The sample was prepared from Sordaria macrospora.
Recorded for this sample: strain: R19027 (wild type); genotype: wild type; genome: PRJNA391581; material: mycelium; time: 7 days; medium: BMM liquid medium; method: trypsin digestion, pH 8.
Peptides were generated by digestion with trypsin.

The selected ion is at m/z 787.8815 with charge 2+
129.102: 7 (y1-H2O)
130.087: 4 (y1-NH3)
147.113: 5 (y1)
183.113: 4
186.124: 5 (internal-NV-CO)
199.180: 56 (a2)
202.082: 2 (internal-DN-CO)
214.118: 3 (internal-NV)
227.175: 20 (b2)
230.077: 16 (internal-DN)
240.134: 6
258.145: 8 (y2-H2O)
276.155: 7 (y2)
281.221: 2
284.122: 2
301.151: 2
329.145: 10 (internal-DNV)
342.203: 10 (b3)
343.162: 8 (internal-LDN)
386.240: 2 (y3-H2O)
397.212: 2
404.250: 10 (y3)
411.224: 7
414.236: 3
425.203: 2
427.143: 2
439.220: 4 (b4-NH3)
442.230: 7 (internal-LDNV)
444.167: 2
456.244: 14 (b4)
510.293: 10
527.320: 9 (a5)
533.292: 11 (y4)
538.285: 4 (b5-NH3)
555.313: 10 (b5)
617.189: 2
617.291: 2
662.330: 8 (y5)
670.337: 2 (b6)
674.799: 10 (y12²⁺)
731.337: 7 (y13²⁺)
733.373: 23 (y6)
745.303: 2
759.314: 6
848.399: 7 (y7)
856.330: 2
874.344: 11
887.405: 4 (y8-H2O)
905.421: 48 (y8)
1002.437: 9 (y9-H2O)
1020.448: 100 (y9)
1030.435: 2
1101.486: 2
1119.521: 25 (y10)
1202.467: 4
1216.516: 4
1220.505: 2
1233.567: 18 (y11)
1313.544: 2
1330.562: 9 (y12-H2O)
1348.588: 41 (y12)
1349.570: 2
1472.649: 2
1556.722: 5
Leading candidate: LLDNVDGDAEEKEK
How sure: near certain, 99%
Mods: none | Elemental formula: C65H107N17O28 | Bonds covered: 13 of 13 | Protein: Coatomer subunit beta (SMACR_07343, A0A8S8ZH61) | Neutral mass: 1573.748 Da | Stretches of unproven order: none